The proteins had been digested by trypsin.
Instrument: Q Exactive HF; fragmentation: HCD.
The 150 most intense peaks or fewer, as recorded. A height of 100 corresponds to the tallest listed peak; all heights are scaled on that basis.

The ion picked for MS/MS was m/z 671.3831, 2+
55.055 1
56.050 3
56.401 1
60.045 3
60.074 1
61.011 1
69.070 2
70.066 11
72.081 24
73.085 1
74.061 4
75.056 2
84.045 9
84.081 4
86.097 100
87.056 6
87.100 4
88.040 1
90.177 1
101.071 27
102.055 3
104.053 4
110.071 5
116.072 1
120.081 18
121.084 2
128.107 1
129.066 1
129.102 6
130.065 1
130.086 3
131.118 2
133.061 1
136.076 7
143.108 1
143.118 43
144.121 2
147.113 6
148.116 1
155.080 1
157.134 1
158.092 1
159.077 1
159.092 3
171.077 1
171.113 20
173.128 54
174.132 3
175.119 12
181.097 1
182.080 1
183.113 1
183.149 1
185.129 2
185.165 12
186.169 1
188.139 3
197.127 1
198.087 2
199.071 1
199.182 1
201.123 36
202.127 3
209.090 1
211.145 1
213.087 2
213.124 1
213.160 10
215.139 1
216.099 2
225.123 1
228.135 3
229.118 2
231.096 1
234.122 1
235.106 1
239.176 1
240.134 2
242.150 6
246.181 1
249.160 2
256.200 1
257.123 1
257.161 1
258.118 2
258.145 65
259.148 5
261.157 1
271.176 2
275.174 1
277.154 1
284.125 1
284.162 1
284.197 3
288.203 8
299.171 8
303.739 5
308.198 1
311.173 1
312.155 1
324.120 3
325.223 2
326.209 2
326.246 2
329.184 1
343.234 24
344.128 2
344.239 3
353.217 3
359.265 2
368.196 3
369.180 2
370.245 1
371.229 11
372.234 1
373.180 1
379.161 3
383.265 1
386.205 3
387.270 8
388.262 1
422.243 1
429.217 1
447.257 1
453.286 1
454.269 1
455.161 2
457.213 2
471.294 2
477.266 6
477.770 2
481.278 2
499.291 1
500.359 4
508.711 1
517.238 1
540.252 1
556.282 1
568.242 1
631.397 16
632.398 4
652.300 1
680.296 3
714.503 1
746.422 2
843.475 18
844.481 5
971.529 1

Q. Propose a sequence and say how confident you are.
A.
#1 SLGIQPDMLVLR (99%)

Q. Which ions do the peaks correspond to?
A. 175.119 (y1 +R), 288.203 (y2 +L), 387.270 (y3 +V), 500.359 (y4 +L), 631.397 (y5 +M), 746.422 (y6 +D), 843.475 (y7 +P), 422.243 (y7^2), 971.529 (y8 +Q), 201.123 (b2 +SL), 258.145 (b3 +G), 371.229 (b4 +I), 499.291 (b5 +Q), 158.092 (y1-NH3), 271.176 (y2-NH3), 370.245 (y3-NH3), 477.266 (y8-H2O^2), 183.113 (b2-H2O), 240.134 (b3-H2O), 353.217 (b4-H2O), 481.278 (b5-H2O), 60.045 (a1), 173.128 (a2), 343.234 (a4), 471.294 (a5), 143.118 (internal-LG-CO), 171.113 (internal-LG), 185.165 (internal-LV-CO), 213.087 (internal-PD), 213.160 (internal-LV), 242.150 (internal-IQ), 284.197 (internal-LGI), 299.171 (internal-GIQ), 326.246 (internal-LVL), 344.128 (internal-PDM), 457.213 (internal-PDML), 556.282 (internal-PDMLV), 70.066 (Imm-P), 72.081 (Imm-V), 84.045 (Imm-Q-NH3), 86.097 (Imm-L/I), 88.040 (Imm-D), 101.071 (Imm-Q), 104.053 (Imm-M), 73.085 (Imm-V+i), 87.100 (Imm-L/I+i), 144.121 (internal-LG-CO+i), 174.132 (a2+i), 186.169 (internal-LV-CO+i), 202.127 (b2+i), 259.148 (b3+i), 344.239 (a4+i), 372.234 (b4+i), 477.770 (y8-H2O^2+i), 632.398 (y5+i), 844.481 (y7+i)